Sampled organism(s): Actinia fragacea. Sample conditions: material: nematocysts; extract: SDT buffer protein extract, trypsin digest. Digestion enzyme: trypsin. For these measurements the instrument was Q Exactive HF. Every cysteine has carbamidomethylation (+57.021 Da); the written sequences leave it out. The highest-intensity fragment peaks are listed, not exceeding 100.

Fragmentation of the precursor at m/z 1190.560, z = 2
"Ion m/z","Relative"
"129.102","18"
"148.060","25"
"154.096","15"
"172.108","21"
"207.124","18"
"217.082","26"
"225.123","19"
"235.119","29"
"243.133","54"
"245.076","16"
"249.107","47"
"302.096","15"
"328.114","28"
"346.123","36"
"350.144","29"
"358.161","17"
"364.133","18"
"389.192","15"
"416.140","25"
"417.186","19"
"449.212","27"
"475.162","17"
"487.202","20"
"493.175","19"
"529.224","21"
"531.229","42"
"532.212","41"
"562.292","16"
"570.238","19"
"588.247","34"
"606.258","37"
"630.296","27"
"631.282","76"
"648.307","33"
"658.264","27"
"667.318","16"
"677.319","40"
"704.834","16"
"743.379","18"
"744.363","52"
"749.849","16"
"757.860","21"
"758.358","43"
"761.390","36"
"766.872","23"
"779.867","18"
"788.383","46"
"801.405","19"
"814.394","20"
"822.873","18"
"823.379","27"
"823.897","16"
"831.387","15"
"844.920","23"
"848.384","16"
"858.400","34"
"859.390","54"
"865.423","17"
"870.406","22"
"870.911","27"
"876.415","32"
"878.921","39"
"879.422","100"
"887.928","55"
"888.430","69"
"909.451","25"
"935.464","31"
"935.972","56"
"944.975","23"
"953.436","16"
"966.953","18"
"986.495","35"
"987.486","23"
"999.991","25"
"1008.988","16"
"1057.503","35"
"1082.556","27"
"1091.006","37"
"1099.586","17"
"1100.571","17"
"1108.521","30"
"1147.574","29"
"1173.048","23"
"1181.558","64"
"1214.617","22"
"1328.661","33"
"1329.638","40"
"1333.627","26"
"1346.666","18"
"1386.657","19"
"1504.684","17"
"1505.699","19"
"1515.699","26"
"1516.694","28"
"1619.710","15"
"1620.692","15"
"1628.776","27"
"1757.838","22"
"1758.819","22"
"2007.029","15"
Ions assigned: 879.42 = b16-NH3++, 631.28 = b6-NH3+, 888.43 = b16++ iso1, 1181.56 = prec-H2O++, 935.97 = b17-H2O++ iso1, 887.93 = b16++, 243.13 = EI internal, 859.39 = b8-NH3+, 744.36 = b7-NH3+, 249.11 = y2+, 758.36 = b14-NH3++, 531.23 = b5-H2O+, 532.21 = b5-NH3+, 677.32 = PHDVID internal, 1329.64 = b12-NH3+, 878.92 = b16-H2O++, 1091.01 = y19++, 606.26 = y5+, 346.12 = y3-H2O+, 761.39 = b7+, 986.50 = b9-H2O+, 1057.50 = b19-H2O++, 588.25 = y5-H2O+, 858.40 = b8-H2O+, 648.31 = b6+, 1328.66 = b12-H2O+, 876.42 = b8+, 935.46 = b17-H2O++, 1108.52 = b20-NH3++, 235.12 = PH internal, 350.14 = PHD internal, 1516.69 = b14-NH3+ iso1, 449.21 = PHDV internal, 630.30 = b6-H2O+, 1628.78 = b15-NH3+, 217.08 = DT internal, 1515.70 = b14-NH3+, 416.14 = NDGE internal, 148.06 = y1+, 999.99 = b18-H2O++, 766.87 = b14++, 987.49 = b9-NH3+, 1214.62 = b11-NH3+, 1757.84 = b16-NH3+, 757.86 = b14-H2O++, 172.11 = a2+, 487.20 = EIED internal, 417.19 = b4-NH3+, 493.18 = y4+, 225.12 = EI-H2O internal, 1505.70 = y13+ iso1, 1386.66 = b13-NH3+, 207.12 = PH-CO internal, 364.13 = y3+, 743.38 = b7-H2O+, 1346.67 = b12+, 475.16 = y4-H2O+, 1100.57 = b10-NH3+, 358.16 = IED internal, 1504.68 = y13+, 1099.59 = b10-H2O+, 1008.99 = b18++, 848.38 = y7+, 245.08 = ED internal, 562.29 = PHDVI internal, 302.10 = DGE internal, 1619.71 = y14+
Hits:
  QAPHDVIDKINDGEIEIEDTE	99%
Matched intensity: 75%
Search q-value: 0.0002
Observed mass: 2379.105 Da
Order not fixed by the main ion series: Q1-A2, P3-V6, K9-D12, G13-E14, I15-E16